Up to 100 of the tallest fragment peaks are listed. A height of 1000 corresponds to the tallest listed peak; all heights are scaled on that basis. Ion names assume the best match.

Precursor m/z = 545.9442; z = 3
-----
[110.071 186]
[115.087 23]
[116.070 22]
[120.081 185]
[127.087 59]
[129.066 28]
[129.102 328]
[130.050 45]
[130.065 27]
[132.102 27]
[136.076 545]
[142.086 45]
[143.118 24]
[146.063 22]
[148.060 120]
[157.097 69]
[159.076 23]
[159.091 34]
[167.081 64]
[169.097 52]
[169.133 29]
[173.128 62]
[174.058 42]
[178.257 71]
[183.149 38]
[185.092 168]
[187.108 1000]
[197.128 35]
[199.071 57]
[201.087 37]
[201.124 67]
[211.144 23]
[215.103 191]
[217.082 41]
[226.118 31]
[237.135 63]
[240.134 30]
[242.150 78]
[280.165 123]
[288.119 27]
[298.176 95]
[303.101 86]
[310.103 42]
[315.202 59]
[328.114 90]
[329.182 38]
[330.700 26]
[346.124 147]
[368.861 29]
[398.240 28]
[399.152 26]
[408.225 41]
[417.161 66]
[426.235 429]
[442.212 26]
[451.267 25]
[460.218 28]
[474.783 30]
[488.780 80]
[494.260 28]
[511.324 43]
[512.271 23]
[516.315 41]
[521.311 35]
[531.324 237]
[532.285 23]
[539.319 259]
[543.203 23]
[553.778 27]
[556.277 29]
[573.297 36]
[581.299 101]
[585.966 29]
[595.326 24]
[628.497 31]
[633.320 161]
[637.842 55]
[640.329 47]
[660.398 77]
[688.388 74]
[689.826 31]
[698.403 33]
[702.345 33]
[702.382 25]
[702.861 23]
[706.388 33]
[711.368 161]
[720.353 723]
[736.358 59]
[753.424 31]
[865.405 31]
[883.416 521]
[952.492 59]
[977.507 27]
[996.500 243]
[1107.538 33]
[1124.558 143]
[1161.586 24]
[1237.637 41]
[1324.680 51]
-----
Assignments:
m/z 148.060: y1 +E
m/z 633.320: y5
m/z 720.353: y6 +S
m/z 883.416: y7 +Y
m/z 442.212: y7(2+)
m/z 996.500: y8 +I
m/z 1124.558: y9 +Q
m/z 1237.637: y10 +I
m/z 1324.680: y11 +S
m/z 711.368: y12(2+) +P
m/z 215.103: b2 +DV
m/z 512.271: b5 +PSI
m/z 640.329: b6 +Q
m/z 130.050: y1-H2O
m/z 702.345: y6-H2O
m/z 865.405: y7-H2O
m/z 1107.538: y9-NH3
m/z 553.778: y9-H2O(2+)
m/z 494.260: b5-H2O
m/z 187.108: a2
m/z 157.097: internal PS-CO
m/z 167.081: internal PS-H2O
m/z 169.133: internal VP-CO
m/z 173.128: internal SI-CO
m/z 185.092: internal PS
m/z 197.128: internal VP
m/z 201.124: internal SI
m/z 242.150: internal IQ
m/z 280.165: internal PSI-H2O
m/z 298.176: internal PSI
m/z 329.182: internal SIQ
m/z 426.235: internal PSIQ
m/z 460.218: internal SSRE
m/z 539.319: internal PSIQI
m/z 702.382: internal PSIQIY
m/z 136.076: Imm-Y
What it could be: {"DVPSIQIYSSRELE": "99%"}
PTMs: none
Explained intensity: 62%
Bond coverage: 9 of 13
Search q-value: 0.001
Protein match: CLIP-associating protein 2 (CLASP2, O75122)
Observed mass: 1634.811 Da
Order not fixed by the main ion series: D1-V2, S10-L13

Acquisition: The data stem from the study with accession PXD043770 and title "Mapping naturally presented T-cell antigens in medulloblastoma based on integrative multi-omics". Taxonomy: Homo sapiens. Recorded for this sample: material: brain tumor tissue; clinical group: medulloblastoma; extract: HLA class II immunoprecipitation (Tü39 and L243). Take into account that no protease digestion was applied to these peptides. The instrument in this experiment was Orbitrap Fusion Lumos; ions were fragmented by HCD.